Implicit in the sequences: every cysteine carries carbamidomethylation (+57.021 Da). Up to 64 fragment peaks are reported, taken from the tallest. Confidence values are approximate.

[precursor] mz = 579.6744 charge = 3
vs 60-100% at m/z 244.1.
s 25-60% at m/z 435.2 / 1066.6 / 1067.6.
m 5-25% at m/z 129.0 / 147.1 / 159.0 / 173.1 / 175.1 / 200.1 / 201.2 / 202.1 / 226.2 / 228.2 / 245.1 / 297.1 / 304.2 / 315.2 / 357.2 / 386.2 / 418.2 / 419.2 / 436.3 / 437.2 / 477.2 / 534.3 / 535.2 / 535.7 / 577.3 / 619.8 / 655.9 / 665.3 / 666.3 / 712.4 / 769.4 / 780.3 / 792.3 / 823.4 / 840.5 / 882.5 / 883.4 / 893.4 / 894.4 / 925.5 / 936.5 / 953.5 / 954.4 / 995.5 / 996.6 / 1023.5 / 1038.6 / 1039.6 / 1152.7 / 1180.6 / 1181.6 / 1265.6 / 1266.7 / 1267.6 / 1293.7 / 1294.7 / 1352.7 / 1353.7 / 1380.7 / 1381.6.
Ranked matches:
  LSNLAGDRPVIMLIPK 99%
Modifications: none | Elemental formula: C78H137N21O21S | Precursor mass error: -0.3 ppm | Explained intensity: 38% | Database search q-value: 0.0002 | Source protein: DUF1995 domain-containing protein (Tery_2247, Q112U8) | Organism: Trichodesmium erythraeum | Observed mass: 1736.001 Da | Stretches of unproven order: L1-S2, G6-D7, R8-V10, I11-L13
Matched peaks: 244.1 [y2] | 1066.6 [y9] | 1067.6 [y9 M+1] | 173.1 [a2] | 1380.7 [b13] | 1381.6 [b13 M+1] | 226.2 [y2-H2O] | 201.2 [b2] | 315.2 [b3] | 534.3 [y9++] | 147.1 [y1] | 357.2 [y3] | 769.4 [y14++] | 619.8 [y11++] | 1023.5 [b10] | 655.9 [y12++] | 297.1 [b3-H2O]

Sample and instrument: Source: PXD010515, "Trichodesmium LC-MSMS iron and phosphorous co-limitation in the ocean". Species sampled: Trichodesmium erythraeum IMS101. Sample details: strain: IMS101. Enzymatic digestion was performed using trypsin. Instrument for these spectra: Orbitrap Fusion. Fragment tolerance: 0.5 m/z.